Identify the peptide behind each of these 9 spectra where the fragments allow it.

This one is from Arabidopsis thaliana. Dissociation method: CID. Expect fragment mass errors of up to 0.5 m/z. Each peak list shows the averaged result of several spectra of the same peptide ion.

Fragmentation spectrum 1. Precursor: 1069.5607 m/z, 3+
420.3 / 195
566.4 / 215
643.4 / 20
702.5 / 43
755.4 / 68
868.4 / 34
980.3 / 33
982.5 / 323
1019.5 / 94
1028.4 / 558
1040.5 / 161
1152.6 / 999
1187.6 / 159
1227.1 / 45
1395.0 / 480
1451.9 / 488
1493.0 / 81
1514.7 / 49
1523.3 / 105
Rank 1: [iTRAQ8plex]-DGYNVEGLPENAETLIEEIIHDK[iTRAQ8plex] - probable
Modified residues: an iTRAQ 8-plex tag on the N-terminus and an iTRAQ 8-plex tag on K23; Backbone bonds with an ion: 7 of 22; Order not shown by the fragments: G2-N4, V5-E6, G7-L8, P9-E13, T14-I16, E17-H21, D22-K23
Peak labels: 420.3 b1; 566.4 y2; 982.5 b6; 1019.5 y15-NH3^2+ or y15-H2O^2+; 1028.4 y15^2+; 1040.5 y6-H2O; 1152.6 b8; 1187.6 y7; 1227.1 y19^2+; 1514.7 y10

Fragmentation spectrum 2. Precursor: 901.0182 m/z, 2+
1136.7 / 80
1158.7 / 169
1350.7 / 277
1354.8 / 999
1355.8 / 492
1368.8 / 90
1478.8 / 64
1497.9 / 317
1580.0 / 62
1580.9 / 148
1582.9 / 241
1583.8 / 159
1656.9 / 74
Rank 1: [iTRAQ8plex]-AAPVWYNMLK[iTRAQ8plex] - probable
Modified residues: an iTRAQ 8-plex tag on the N-terminus and an iTRAQ 8-plex tag on K10; Backbone bonds with an ion: 3 of 9; Order not shown by the fragments: A1-A2, P3-V4, W5-L9
Peak labels: 1158.7 y6; 1350.7 b9; 1354.8 y8; 1355.8 y8 isotope

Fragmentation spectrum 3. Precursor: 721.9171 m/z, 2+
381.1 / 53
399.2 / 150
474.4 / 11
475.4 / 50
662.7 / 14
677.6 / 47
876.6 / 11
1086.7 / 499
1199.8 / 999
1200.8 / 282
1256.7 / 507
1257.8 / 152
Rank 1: [iTRAQ8plex]-AVGNVNNIIGPA - probable
Modified residues: an iTRAQ 8-plex tag on the N-terminus; Backbone bonds with an ion: 5 of 11; Order not shown by the fragments: A1-V2, G3-I8
Peak labels: 475.4 b2; 677.6 b11^2+; 1086.7 b8; 1199.8 b9; 1200.8 b9 isotope; 1256.7 b10; 1257.8 b10 isotope

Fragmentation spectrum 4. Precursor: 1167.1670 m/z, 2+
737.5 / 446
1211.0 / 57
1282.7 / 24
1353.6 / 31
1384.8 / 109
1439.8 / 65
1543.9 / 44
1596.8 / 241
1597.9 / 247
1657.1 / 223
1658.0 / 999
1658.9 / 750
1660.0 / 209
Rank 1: [iTRAQ8plex]-K[iTRAQ8plex]PDFDAFIDPQK[iTRAQ8plex] - probable
Modified residues: an iTRAQ 8-plex tag on the N-terminus, an iTRAQ 8-plex tag on K1 and an iTRAQ 8-plex tag on K12; Backbone bonds with an ion: 4 of 11; Order not shown by the fragments: P2-D3, F4-A6, F7-D9, P10-K12
Peak labels: 737.5 b1; 1282.7 b6; 1384.8 y9; 1596.8 y11; 1597.9 y11 isotope; 1658.0 b9; 1658.9 b9 isotope

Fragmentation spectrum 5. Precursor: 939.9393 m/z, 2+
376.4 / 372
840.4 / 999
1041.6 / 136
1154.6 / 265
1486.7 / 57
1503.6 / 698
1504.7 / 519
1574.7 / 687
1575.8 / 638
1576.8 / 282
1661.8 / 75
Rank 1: [iTRAQ8plex]-AWYDNEWGYSQR - probable
Modified residues: an iTRAQ 8-plex tag on the N-terminus; Backbone bonds with an ion: 3 of 11; Order not shown by the fragments: W2-Y3, N5-R12
Peak labels: 376.4 b1; 840.4 b4; 1154.6 y9; 1486.7 y11-NH3; 1503.6 y11; 1504.7 y11 isotope

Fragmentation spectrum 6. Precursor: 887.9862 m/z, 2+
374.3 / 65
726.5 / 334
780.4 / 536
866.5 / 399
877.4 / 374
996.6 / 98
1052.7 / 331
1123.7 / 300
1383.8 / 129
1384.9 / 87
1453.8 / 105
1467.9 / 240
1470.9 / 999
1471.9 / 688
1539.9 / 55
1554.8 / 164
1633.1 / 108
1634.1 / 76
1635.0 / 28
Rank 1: [iTRAQ8plex]-SMEAGIGVMGSK[iTRAQ8plex] - probable
Modified residues: an iTRAQ 8-plex tag on the N-terminus and an iTRAQ 8-plex tag on K12; Backbone bonds with an ion: 5 of 11; Order not shown by the fragments: M2-E3, I6-V8, M9-K12
Peak labels: 726.5 y4; 780.4 b5; 1052.7 y8; 1123.7 y9; 1383.8 y11; 1384.9 y11 isotope

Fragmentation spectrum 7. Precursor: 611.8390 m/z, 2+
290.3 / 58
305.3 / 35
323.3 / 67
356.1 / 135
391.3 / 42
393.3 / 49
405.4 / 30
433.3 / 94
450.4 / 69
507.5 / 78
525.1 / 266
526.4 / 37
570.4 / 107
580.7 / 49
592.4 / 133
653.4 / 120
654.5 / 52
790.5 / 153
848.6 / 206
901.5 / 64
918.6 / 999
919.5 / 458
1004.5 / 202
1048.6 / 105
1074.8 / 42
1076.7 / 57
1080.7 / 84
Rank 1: [iTRAQ8plex]-AGHQVHNR - confident
Modified residues: an iTRAQ 8-plex tag on the N-terminus; Backbone bonds with an ion: 3 of 7; Order not shown by the fragments: A1-G2, Q4-N7
Peak labels: 405.4 a2; 433.3 b2; 525.1 b7^2+; 570.4 b3; 653.4 y5; 654.5 y5 isotope; 790.5 y6; 1048.6 b7

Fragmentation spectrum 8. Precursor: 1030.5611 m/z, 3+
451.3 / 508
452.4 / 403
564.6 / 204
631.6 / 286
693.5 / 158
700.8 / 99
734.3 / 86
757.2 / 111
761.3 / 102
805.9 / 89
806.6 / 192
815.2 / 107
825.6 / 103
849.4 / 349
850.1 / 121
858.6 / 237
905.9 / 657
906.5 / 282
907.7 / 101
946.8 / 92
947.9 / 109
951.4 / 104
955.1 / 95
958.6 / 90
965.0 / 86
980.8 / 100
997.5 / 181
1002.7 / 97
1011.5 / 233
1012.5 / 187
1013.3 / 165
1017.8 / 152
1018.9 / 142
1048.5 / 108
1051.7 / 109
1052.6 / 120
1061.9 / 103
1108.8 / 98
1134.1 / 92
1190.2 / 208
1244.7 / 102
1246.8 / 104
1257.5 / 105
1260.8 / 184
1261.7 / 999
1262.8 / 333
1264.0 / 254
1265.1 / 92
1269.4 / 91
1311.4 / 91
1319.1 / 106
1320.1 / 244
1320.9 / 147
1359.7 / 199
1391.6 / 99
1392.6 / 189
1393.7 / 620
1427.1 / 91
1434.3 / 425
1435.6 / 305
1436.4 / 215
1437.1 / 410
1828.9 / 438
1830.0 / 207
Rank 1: [iTRAQ8plex]-FPN[Deamidated]GGLMSQYLDSLPIGSTLEIK[iTRAQ8plex] - likely / [iTRAQ8plex]-FPNGGLMSQ[Deamidated]YLDSLPIGSTLEIK[iTRAQ8plex] - unlikely
The doubt is over which residue is modified.
Peak labels (top candidate): 451.3 y1; 631.6 y9^2+; 693.5 y3; 805.9 b12-H2O^2+; 806.6 y4; 815.2 b12^2+; 849.4 b13-H2O^2+; 858.6 b13^2+; 905.9 b14-H2O^2+; 1048.5 b17^2+; 1051.7 y7; 1190.2 b20-H2O^2+; 1261.7 y9; 1262.8 y9 isotope; 1311.4 b22-H2O^2+ or y22-NH3^2+; 1320.1 b22^2+ or y22^2+; 1828.9 b14; 1830.0 b14 isotope

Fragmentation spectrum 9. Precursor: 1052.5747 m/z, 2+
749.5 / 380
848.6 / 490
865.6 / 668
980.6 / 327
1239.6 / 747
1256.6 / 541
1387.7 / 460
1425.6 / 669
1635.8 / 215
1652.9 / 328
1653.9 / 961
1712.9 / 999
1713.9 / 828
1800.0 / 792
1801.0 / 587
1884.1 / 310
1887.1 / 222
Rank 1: [iTRAQ8plex]-SPFIVFEDADIDK[iTRAQ8plex] - confident
Modified residues: an iTRAQ 8-plex tag on the N-terminus and an iTRAQ 8-plex tag on K13; Backbone bonds with an ion: 7 of 12; Order not shown by the fragments: P2-I4, F6-E7, A9-D10, I11-D12
Peak labels: 749.5 b4; 848.6 b5; 865.6 y5; 980.6 y6; 1239.6 b8 or y8-NH3; 1256.6 y8; 1425.6 b10; 1635.8 b12-H2O; 1653.9 b12; 1712.9 y12; 1713.9 y12 isotope